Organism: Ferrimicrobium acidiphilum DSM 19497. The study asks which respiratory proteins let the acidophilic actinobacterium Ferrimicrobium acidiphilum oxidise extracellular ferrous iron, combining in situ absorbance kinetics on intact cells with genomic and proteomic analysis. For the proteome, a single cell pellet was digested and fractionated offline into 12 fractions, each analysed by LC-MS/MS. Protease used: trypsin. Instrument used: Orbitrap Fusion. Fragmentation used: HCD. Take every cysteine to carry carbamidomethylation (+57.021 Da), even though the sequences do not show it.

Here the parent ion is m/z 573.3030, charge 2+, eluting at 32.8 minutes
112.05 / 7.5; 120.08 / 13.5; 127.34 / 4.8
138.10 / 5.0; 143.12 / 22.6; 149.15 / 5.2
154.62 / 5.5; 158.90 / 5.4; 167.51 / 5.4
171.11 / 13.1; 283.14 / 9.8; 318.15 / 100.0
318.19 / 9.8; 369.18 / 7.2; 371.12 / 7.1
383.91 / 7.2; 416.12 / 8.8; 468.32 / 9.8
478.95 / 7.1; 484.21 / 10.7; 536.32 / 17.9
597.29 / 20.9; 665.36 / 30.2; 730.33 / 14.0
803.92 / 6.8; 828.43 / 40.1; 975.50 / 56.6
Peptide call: AVFYEVYVR
Confidence in the match: 0.99
Mods: none
Molecular formula: C56H80N12O14
Calculated monoisotopic mass: 1144.5917 Da
Precursor mass error: -0.2 ppm
Explained intensity: 45%
Cleavages seen: 4 of 8
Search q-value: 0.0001
From protein: maltose alpha-D-glucosyltransferase (treS, A0A0D8FYM6)
Taxon: Ferrimicrobium acidiphilum
Order taken from the database: A1-V2, V6-R9
Peak assignments: F immonium at 120.08 | a2 at 143.12 | b2 at 171.11 | b3 at 318.19 | y4 at 536.32 | y5 at 665.36 | y6 at 828.43 | y7 at 975.50